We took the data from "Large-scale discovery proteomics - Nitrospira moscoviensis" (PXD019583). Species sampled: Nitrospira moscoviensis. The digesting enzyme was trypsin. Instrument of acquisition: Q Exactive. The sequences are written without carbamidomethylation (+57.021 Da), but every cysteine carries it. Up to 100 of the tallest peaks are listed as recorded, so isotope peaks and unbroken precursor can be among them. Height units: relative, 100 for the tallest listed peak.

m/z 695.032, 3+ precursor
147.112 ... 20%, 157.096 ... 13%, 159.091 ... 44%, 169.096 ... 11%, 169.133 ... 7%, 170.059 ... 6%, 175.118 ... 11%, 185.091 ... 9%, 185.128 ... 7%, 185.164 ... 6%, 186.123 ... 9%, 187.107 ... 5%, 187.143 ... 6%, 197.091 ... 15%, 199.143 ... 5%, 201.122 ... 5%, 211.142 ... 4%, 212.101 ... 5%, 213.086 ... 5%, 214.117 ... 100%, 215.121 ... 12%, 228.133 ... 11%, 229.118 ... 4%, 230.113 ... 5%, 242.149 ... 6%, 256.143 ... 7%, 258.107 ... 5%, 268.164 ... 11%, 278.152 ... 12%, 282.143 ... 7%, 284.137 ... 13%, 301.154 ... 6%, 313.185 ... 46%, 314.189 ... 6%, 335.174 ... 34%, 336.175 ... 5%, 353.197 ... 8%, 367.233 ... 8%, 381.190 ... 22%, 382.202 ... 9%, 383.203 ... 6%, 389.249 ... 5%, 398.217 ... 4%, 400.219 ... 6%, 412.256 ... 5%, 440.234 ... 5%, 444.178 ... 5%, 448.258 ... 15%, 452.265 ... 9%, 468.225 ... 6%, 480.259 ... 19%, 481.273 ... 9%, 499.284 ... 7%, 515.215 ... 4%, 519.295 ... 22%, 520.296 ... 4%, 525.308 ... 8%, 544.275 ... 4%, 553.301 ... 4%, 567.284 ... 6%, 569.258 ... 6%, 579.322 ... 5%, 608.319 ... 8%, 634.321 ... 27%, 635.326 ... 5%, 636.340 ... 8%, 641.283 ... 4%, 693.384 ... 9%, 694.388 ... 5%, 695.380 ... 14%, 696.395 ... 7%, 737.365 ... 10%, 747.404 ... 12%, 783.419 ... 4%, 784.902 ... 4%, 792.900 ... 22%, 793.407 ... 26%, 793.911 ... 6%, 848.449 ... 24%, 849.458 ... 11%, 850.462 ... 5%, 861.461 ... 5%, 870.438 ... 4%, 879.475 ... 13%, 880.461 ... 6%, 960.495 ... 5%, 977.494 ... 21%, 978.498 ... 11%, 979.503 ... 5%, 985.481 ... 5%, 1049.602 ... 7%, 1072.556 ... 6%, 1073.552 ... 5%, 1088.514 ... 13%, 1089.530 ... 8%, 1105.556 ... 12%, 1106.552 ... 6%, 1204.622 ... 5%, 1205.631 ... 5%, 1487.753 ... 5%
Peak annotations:
- y1 +K, 147.11
- y2 +M, 278.15
- y3 +G, 335.17
- y4 +L, 448.26
- y5 +A, 519.30
- y6 +D, 634.32
- y7 +L, 747.40
- y8 +T, 848.45
- y9 +E, 977.49
- y10 +Q, 1105.56
- y11 +V, 1204.62
- y13 +PW, 1487.75
- y14++ +P, 792.90
- b2 +VN, 214.12
- b3 +V, 313.19
- b4 +V, 412.26
- b5 +S, 499.28
- b7 +PP, 693.38
- b8 +W, 879.48
- y10-NH3, 1088.51
- y10-H2O++, 544.28
- b2-NH3, 197.09
- b5-H2O, 481.27
- b8-H2O, 861.46
- a2, 186.12
- internal SP-CO, 157.10
- internal VS-H2O, 169.10
- internal SP, 185.09
- internal AL, 185.13
- internal VS, 187.11
- internal VV, 199.14
- internal LD-CO, 201.12
- internal VQ, 228.13
- internal LD, 229.12
- internal QE-CO, 230.11
- internal ALG, 242.15
- internal PW-CO, 256.14
- internal QE, 258.11
- internal SPP, 282.14
- internal PW, 284.14
- internal PPW, 381.19
- internal PWV, 383.20
- internal NVVS, 400.22
- internal SPPW, 468.23
- internal PPWV, 480.26
- internal PPWVQ, 608.32
- immonium W, 159.09
- b2 M+1, 215.12
- b3 M+1, 314.19
- y3 M+1, 336.18
- y5 M+1, 520.30
- y6 M+1, 635.33
- b7 M+1, 694.39
- y14++ M+1, 793.41
- y14++ M+2, 793.91
- y8 M+1, 849.46
- y8 M+2, 850.46
- y9 M+1, 978.50
- y9 M+2, 979.50
- y10 M+1, 1106.55
- y11 M+1, 1205.63
Peptide call: VNVVSPPWVQETLDALGMK
Estimated confidence: 99%
Theoretical neutral mass: 2082.0820 Da
Share of listed intensity explained: 76%
Bonds covered: 17 of 18
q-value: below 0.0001
Source protein: Aklaviketone reductase (NITMOv2_2254, A0A0K2GCI7)
Location: 149-167
Observed mass: 2082.074 Da